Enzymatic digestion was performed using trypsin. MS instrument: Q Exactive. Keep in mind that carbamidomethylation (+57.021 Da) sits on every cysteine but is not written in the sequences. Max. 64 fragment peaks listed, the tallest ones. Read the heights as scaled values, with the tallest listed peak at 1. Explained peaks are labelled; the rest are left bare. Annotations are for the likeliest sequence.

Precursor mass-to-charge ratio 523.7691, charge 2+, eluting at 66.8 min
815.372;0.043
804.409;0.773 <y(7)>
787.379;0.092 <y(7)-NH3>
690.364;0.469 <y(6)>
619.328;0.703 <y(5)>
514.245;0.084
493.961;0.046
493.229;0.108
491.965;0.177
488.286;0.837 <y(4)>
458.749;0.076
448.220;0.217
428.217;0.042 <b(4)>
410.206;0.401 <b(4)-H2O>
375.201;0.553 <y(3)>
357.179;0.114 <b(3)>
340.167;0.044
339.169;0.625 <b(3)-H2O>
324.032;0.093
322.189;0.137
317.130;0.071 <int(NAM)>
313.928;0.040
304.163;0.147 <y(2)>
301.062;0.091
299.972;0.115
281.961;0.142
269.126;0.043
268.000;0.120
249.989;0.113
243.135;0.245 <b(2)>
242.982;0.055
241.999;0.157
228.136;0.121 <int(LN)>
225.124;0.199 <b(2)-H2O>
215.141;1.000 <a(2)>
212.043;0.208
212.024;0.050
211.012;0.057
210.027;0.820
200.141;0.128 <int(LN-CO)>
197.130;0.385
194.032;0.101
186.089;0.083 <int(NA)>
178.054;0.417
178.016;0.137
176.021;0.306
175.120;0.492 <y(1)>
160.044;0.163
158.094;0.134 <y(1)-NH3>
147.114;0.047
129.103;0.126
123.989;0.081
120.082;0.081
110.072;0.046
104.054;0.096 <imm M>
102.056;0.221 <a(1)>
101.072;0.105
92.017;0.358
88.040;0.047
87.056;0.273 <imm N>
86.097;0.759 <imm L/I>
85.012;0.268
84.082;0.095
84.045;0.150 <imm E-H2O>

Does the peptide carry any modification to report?
No, there is none to report.

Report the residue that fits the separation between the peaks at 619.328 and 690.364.
The residue mass of alanine (A) is 71.037, which matches the gap of 71.036.

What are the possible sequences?
ELNAMLAER (99%)

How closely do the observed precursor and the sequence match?
The expected m/z is 523.7686, making the error +1.0 ppm.